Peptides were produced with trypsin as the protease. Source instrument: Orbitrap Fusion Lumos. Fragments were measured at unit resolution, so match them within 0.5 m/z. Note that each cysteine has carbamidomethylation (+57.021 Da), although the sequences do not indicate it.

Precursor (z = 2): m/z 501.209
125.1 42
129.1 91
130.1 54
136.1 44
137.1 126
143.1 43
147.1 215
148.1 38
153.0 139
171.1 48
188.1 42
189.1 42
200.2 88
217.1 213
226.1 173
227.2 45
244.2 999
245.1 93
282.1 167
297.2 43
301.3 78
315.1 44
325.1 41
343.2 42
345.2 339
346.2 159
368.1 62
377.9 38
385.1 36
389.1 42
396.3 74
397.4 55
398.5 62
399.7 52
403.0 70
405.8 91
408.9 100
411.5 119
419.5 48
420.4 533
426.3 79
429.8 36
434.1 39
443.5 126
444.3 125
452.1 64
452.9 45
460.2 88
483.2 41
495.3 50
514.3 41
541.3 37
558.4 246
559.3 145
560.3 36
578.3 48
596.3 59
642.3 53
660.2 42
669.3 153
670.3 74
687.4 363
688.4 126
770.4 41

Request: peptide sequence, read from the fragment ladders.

With m/z 501.209 and charge 2+, the precursor has a neutral mass of 1000.403 Da.

For the y series, read from the C-terminus and start from water plus a proton (19.018):
y1 147.1: +128.1 = K/Q
y2 244.2: +97.1 = P
y3 345.2: +101.0 = T
y4 444.3: +99.1 = V
y5 558.4: +114.1 = N
y6 687.4: +129.0 = E
From: last y ion; to: whole peptide (MH+); difference: 314.0 = a gap that may be K/Q + W (this step gives no order)

What the steps support is <314.0>ENVTP(K/Q); they leave the rest open.

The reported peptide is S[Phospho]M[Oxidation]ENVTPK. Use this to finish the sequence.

S[Phospho]M[Oxidation] weighs 314.034, for the gap of 314.0.
Whole peptide: calculated 1000.394 Da, measured 1000.403.

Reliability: confident, 99%
Marked peaks: 129.1 is y1-H2O, 147.1 is y1, 217.1 is b2-H3PO4, 226.1 is y2-H2O, 244.2 is y2, 315.1 is b2, 345.2 is y3, 426.3 is y4-H2O, 444.3 is y4, 460.2 is b4-H3PO4, 541.3 is y5-NH3, 558.4 is y5, 660.2 is b6-H3PO4, 669.3 is y6-H2O, 670.3 is y6-H2O isotope, 687.4 is y6, 688.4 is y6 isotope